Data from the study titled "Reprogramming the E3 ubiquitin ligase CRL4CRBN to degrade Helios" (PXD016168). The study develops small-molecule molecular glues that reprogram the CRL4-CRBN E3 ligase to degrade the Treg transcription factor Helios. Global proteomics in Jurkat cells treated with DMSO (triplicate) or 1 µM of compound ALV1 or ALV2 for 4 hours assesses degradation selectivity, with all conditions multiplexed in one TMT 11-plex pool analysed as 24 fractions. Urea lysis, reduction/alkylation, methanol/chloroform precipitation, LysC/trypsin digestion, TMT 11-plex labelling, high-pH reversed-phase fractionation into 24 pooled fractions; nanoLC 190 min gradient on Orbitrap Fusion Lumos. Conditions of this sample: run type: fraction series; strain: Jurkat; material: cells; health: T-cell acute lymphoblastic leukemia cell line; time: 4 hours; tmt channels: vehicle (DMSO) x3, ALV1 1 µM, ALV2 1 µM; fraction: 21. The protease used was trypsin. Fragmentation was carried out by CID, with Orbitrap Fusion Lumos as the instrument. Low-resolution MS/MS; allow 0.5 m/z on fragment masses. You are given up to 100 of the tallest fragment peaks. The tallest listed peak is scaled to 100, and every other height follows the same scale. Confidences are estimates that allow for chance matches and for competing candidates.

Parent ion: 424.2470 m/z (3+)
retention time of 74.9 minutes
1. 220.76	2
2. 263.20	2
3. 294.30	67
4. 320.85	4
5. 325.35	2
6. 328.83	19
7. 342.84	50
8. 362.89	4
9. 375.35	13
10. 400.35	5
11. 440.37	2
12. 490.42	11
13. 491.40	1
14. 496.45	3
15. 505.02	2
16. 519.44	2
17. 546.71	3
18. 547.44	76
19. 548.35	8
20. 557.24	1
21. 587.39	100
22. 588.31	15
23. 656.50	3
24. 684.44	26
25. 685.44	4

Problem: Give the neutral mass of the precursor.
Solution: The value is 1269.719 Da, the product of (m/z − 1.00728) and 3.

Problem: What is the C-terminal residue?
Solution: Phenylalanine, i.e. F.

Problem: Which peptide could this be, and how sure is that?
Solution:
- [TMT6plex]-VAFHPARPF (high, 99%)

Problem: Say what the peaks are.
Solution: y2 at 263.20; y5++ at 294.30; b4++ at 342.84; y6++ at 362.89; b2 at 400.35; y4 at 490.42; y4 M+1 at 491.40; b7++ at 505.02; a3 at 519.44; b3 at 547.44; b3 M+1 at 548.35; y5 at 587.39; y5 M+1 at 588.31; b4 at 684.44; b4 M+1 at 685.44